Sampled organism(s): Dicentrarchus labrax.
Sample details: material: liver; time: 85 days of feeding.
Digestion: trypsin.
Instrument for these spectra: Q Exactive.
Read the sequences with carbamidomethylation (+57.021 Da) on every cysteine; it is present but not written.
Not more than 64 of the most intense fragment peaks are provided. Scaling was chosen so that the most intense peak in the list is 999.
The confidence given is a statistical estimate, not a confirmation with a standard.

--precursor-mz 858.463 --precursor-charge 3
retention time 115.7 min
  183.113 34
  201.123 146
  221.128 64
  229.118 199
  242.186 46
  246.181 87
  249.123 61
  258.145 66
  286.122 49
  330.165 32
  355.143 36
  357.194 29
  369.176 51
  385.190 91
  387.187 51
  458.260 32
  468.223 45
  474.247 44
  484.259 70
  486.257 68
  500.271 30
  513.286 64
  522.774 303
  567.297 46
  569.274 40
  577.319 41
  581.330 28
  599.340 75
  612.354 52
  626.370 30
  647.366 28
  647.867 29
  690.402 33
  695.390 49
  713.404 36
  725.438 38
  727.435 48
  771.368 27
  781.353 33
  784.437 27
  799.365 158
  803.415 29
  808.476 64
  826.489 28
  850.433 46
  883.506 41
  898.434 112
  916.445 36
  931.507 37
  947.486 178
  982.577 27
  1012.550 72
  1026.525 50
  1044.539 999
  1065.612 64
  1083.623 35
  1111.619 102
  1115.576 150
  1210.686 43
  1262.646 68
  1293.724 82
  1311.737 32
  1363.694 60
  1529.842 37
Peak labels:
  201.123 a2
  221.128 int TF-CO
  229.118 b2
  242.186 int LK
  246.181 y2
  249.123 int TF
  258.145 int TGV
  286.122 int PGM
  330.165 b3
  355.143 int PPC
  369.176 b4-H2O
  385.190 int PGMV
  387.187 b4
  458.260 y4-H2O
  474.247 y8^2
  484.259 int PGMVV
  486.257 b5
  522.774 y9^2
  569.274 int PPCLT
  577.319 y5
  581.330 b6-H2O
  599.340 b6
  647.366 b13-H2O^2
  647.867 b13-H2O^2 13C
  690.402 y6
  727.435 b7
  850.433 y7
  947.486 y8
  1012.550 b10
  1026.525 y9-H2O
  1044.539 y9
  1083.623 a11
  1111.619 b11
  1115.576 y10
  1210.686 b12
  1262.646 y11
  1293.724 b13-H2O
  1311.737 b13
  1363.694 y12
  1529.842 b15
Sequences that fit:
1. VETGVLKPGMVVTFAPPCLTTEVK - 0.99
Monoisotopic mass: 2572.3645 Da | Bonds covered: 17 of 23 | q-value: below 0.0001 | Observed mass: 2572.367 Da | Order not fixed by the main ion series: V1-E2, P8-M10, T20-E22, V23-K24